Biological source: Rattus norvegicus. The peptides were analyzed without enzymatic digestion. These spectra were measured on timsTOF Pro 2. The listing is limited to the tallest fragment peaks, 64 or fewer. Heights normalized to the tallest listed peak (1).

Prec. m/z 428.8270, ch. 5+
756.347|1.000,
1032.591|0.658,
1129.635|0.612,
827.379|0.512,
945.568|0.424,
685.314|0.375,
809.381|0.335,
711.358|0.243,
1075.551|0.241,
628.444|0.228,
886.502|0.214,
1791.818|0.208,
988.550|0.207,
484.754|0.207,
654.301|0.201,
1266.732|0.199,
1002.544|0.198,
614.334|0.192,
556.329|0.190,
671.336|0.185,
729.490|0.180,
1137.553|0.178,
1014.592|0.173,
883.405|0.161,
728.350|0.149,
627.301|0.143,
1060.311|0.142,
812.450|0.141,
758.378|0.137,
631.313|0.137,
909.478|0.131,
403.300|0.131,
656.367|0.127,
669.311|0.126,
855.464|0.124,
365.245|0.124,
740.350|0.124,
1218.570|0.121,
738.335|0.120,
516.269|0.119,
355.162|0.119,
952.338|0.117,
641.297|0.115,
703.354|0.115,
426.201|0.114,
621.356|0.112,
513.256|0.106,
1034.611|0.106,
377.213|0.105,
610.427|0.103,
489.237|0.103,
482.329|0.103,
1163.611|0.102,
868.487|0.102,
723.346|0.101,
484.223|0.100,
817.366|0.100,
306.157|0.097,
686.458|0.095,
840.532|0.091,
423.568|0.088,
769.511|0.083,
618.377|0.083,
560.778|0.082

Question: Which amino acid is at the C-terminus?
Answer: K (lysine).

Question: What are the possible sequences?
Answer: SPKAEDGAAPSPSSETPKKKK (very strong)

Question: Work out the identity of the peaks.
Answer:
  403.300 y3+ +KKK
  628.444 y5+ +PK
  729.490 y6+ +T
  365.245 y6++
  945.568 y8+ +SE
  1032.591 y9+ +S
  1129.635 y10+ +P
  377.213 y10+++
  513.256 b5+
  685.314 b7+ +DG
  756.347 b8+ +A
  827.379 b9+ +A
  840.532 y7-H2O+
  1014.592 y9-H2O+
  556.329 y10-H2O++
  738.335 b8-H2O+
  809.381 b9-H2O+
  728.350 a8+

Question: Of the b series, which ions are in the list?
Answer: b5, b7, b8 and b9.

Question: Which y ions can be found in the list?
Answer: y3, y5, y6, y8, y9 and y10.

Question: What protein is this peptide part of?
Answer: Myristoylated alanine-rich C-kinase substrate (Marcks, P30009), residues 128 to 148.

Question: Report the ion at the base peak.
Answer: What appears at m/z 756.347 is b8+, namely the first 8 residues (SPKAEDGA), charge 1+.